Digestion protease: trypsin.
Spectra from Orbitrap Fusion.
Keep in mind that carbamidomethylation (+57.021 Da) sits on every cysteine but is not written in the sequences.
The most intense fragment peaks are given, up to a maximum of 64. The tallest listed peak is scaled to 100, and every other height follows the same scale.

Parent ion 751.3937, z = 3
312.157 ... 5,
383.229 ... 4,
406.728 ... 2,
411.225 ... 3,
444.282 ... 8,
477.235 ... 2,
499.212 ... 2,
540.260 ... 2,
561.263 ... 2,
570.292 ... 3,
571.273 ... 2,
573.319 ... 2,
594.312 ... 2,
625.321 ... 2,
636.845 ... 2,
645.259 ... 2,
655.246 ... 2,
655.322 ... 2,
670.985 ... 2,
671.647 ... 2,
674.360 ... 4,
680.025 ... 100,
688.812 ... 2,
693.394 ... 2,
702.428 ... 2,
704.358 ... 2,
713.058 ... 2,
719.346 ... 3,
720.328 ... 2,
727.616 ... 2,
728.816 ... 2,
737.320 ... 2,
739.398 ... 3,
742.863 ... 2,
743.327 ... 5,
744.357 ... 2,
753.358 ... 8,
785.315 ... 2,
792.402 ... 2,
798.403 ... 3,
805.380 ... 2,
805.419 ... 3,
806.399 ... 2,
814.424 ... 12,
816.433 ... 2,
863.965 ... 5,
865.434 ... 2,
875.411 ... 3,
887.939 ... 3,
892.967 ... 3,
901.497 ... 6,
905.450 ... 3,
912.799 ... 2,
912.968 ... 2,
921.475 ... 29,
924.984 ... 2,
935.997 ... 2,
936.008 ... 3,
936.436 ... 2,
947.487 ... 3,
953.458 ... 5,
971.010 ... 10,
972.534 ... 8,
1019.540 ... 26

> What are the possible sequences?
DVPVDVENLGEIAAEKEPTVK (confident)

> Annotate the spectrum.
680.025 -> y19+++, 921.475 -> y17++, 1019.540 -> y19++, 814.424 -> y15++, 971.010 -> y18++, 972.534 -> y9, 444.282 -> y4, 901.497 -> y8, 953.458 -> b18++, 312.157 -> b3, 863.965 -> y16++, 383.229 -> a4, 805.419 -> y15-H2O++, 411.225 -> b4, 573.319 -> y5, 406.728 -> y7-H2O++, 625.321 -> b6, 912.968 -> y17-NH3++